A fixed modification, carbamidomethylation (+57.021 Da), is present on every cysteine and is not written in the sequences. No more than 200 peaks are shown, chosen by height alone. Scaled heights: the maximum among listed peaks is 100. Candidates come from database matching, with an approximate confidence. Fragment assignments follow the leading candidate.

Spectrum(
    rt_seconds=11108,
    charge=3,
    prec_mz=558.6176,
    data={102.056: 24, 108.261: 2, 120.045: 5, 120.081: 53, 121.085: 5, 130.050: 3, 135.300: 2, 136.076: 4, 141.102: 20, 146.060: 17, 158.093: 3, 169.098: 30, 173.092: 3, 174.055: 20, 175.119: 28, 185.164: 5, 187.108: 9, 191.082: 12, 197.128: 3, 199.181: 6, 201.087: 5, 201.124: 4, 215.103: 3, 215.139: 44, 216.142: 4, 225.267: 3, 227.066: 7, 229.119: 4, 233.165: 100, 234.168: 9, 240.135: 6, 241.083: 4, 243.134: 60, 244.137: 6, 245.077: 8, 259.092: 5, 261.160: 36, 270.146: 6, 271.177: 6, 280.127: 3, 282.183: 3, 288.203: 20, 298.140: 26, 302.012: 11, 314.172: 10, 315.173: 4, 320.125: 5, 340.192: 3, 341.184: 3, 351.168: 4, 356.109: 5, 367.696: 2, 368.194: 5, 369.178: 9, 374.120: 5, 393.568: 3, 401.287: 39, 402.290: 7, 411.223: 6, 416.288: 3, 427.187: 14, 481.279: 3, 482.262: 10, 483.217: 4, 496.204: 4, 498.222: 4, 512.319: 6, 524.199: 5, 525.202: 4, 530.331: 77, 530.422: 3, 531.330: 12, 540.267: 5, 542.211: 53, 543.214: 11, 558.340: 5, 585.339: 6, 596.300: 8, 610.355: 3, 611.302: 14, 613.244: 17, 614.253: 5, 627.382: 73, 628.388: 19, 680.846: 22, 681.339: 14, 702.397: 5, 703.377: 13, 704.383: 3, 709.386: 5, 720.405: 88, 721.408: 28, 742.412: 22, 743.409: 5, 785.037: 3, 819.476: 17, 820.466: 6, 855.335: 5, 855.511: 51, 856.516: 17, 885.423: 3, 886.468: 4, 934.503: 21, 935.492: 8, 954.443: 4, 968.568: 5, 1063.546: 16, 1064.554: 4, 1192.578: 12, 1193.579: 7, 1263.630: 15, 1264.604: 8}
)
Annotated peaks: 175.119 -> y1+ +R | 288.203 -> y2+ +L | 401.287 -> y3+ +I | 530.331 -> y4+ +E | 720.405 -> y5+ +W(+3.99) | 819.476 -> y6+ +V | 934.503 -> y7+ +D | 1063.546 -> y8+ +E | 1192.578 -> y9+ +E | 1263.630 -> y10+ +A | 680.846 -> y11++ +P | 243.134 -> b2+ +LE | 314.172 -> b3+ +A | 411.223 -> b4+ +P | 482.262 -> b5+ +A | 611.302 -> b6+ +E | 954.443 -> b9+ +EDV | 158.093 -> y1-NH3+ | 271.177 -> y2-NH3+ | 512.319 -> y4-H2O+ | 702.397 -> y5-H2O+ | 703.377 -> y5-NH3+ | 215.139 -> a2+ | 240.135 -> APA internal | 298.140 -> EAP internal | 356.109 -> EED-H2O internal | 369.178 -> EAPA internal | 374.120 -> EED internal | 542.211 -> PAEED internal | 102.056 -> immonium E | 216.142 -> a2+ isotope | 244.137 -> b2+ isotope | 315.173 -> b3+ isotope | 402.290 -> y3+ isotope | 531.330 -> y4+ isotope | 543.214 -> PAEED internal isotope | 704.383 -> y5-NH3+ isotope | 721.408 -> y5+ isotope | 1064.554 -> y8+ isotope | 1193.579 -> y9+ isotope
Best match: LEAPAEEDVW(+3.99)EILR (prob. 90%)
Modified residues: oxidation to kynurenine on W10; Chemical formula: C74H116N18O26; Theoretical neutral mass: 1672.8308 Da; Precursor mass error: +0.1 ppm; Matched intensity: 49%; Backbone bonds with an ion: 12 of 13; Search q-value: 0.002; Protein's organism: Homo sapiens; Measured neutral mass: 1672.831 Da; Residues whose order the peaks leave open: L1-E2

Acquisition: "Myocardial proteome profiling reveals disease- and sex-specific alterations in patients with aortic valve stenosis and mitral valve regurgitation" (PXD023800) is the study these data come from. The sample was obtained from Homo sapiens. Experimental condition: run type: pooled QC; method: Q Exactive HF-X, label-free data-dependent acquisition, unfractionated. Digestion: trypsin. Fragmentation used: HCD.